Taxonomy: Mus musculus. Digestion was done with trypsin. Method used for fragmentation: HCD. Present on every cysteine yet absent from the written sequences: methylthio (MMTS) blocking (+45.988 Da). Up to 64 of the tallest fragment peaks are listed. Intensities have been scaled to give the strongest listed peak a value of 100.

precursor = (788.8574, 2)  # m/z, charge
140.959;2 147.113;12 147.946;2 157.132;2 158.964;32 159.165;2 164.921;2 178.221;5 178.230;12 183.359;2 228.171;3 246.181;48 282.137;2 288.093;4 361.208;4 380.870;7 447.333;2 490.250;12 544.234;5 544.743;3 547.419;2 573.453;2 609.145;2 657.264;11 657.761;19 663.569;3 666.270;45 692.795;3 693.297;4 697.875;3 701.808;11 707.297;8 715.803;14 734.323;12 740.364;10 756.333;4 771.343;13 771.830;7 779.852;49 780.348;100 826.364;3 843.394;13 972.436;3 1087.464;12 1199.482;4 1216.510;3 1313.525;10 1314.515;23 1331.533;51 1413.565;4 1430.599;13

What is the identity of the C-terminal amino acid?
Lysine (K)

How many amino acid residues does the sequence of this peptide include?
Length: 13 residues.

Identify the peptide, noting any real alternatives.
QRGEKEDEDEDVK (prob. 99%)

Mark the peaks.
780.348 is p-NH3++ | 1331.533 is b11 | 779.852 is p-H2O++ | 246.181 is y2 | 666.270 is b11++ | 1314.515 is b11-NH3 | 657.761 is b11-NH3++ | 715.803 is b12++ | 843.394 is b7 | 1430.599 is b12 | 1087.464 is b9 | 147.113 is y1 | 490.250 is y4 | 734.323 is y6 | 657.264 is b11-H2O++ | 1313.525 is b11-H2O | 707.297 is b12-NH3++ | 544.234 is b9++ | 361.208 is y3 | 1199.482 is b10-NH3 | 1413.565 is b12-NH3 | 826.364 is b7-NH3 | 972.436 is b8 | 1216.510 is b10 | 228.171 is y2-H2O | 544.743 is y9-H2O++

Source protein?
A-kinase anchor protein 8 (Akap8, Q9DBR0), residues 353 to 365.

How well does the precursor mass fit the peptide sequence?
Taking 788.8579 as the calculated m/z, the error equals -0.6 ppm.

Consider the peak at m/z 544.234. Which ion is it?
Ion: b9++. m/z: 544.234. Corresponds to the first 9 residues (QRGEKEDED), charge 2+.